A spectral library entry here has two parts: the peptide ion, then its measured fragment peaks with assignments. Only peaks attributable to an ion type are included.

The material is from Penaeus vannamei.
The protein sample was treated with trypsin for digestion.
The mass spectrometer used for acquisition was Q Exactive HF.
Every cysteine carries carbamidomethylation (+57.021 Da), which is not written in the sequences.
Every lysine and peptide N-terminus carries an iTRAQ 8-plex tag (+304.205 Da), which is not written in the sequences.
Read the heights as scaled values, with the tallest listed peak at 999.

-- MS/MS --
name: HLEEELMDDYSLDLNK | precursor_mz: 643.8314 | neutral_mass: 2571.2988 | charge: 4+
m/z,Relative,annotation
110.0711,425,immonium H
136.0756,935,immonium Y
442.2670,238,b_1
451.3137,999,y_1
471.7452,572,b_5^2
528.2844,506,b_6^2
565.3603,455,y_2
651.3181,160,b_8^2
678.4376,147,y_3
708.8355,476,b_9^2
793.4676,129,y_4
942.4838,210,b_5
1055.5687,140,b_6
Conf.: firm, 99%